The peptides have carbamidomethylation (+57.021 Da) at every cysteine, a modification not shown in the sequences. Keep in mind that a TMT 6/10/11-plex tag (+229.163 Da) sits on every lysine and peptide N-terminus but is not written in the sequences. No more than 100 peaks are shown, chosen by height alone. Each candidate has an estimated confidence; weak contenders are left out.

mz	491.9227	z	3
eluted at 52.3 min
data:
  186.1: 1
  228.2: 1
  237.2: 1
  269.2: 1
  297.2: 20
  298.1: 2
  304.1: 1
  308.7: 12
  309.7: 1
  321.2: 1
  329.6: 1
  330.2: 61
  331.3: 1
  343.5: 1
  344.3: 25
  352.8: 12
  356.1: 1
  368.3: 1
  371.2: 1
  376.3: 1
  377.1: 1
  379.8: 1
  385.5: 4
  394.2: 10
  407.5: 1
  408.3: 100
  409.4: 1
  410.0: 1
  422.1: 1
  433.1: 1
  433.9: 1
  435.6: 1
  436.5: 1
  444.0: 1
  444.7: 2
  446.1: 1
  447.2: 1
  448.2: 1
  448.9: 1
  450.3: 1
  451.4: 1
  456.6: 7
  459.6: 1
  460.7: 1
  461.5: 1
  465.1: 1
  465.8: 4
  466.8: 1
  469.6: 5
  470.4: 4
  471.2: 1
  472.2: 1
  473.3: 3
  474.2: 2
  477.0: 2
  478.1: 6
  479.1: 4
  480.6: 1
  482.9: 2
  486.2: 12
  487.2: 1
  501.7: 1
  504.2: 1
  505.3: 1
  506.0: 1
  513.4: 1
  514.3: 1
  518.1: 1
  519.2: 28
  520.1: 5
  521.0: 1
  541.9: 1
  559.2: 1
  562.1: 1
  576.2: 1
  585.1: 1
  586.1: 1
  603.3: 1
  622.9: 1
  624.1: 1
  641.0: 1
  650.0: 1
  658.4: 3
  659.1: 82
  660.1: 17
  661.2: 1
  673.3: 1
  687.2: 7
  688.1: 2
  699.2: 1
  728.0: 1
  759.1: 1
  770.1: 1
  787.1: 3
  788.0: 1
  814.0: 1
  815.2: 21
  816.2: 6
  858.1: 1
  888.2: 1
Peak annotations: {"408.3": "b6²⁺", "659.1": "y5", "330.2": "y5²⁺", "519.2": "b3", "344.3": "b5²⁺", "815.2": "b6", "660.1": "y5 M+1", "308.7": "b4²⁺", "394.2": "y6²⁺", "456.6": "b7²⁺", "687.2": "b5", "816.2": "b6 M+1", "478.1": "y8²⁺", "520.1": "b3 M+1", "787.1": "y6", "688.1": "b5 M+1", "788.0": "y6 M+1"}
Proposed peptide: FAAPAQPEEER
Match probability: 99%
Formula: C62[13C]4H101N16[15N]O21; Error: +0.0 ppm; Share of listed intensity explained: 76%; Backbone bonds with an ion: 5 of 10; From protein: Microtubule-associated protein 2 (Map2, P20357); Precursor neutral mass: 1472.746 Da; Order not shown by the fragments: F1-A3, E8-R11

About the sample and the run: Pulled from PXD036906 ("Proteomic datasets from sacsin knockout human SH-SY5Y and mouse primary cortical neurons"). The sample originates from Mus musculus. Proteolytic enzyme: trypsin. Which fragmentation method? CID. The fragment scans are low resolution (about ±0.5 m/z).